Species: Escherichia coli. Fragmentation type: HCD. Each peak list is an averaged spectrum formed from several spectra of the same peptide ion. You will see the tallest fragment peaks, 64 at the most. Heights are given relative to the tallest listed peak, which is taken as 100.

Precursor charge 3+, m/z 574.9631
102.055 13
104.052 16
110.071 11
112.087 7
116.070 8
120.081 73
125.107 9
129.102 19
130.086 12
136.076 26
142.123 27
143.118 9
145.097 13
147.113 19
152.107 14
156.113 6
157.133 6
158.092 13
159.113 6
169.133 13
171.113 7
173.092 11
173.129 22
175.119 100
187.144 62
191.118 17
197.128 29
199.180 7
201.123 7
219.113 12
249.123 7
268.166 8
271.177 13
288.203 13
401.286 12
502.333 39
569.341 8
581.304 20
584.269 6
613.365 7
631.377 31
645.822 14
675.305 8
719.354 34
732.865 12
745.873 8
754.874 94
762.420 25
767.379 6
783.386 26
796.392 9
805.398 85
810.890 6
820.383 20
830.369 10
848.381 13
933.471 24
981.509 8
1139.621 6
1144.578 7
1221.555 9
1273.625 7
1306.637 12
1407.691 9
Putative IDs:
  LTAFEYTIMETLIR with a sodium ion in place of a proton (+21.982 Da) (unlocalised) (firm, 99%)
From protein: Transcriptional regulatory protein PhoP (phoP, P23836)
Ion assignments: {"102.055": "immonium E", "104.052": "immonium M", "112.087": "immonium R-NH3", "120.081": "immonium F", "136.076": "immonium Y", "145.097": "internal TA-CO", "158.092": "y1-NH3", "173.092": "internal TA", "175.119": "y1", "187.144": "a2", "191.118": "internal AF-CO", "197.128": "b2-H2O", "219.113": "internal AF", "268.166": "b3-H2O", "271.177": "y2-NH3", "288.203": "y2", "401.286": "y3", "502.333": "y4", "584.269": "b5", "613.365": "y5-H2O", "631.377": "y5", "645.822": "y10^2", "719.354": "y11^2", "745.873": "y12-H2O^2", "754.874": "y12^2", "762.420": "y6", "796.392": "y13-H2O^2", "805.398": "y13^2", "820.383": "a7", "830.369": "b7-H2O", "848.381": "b7", "1139.621": "y9", "1221.555": "b10"}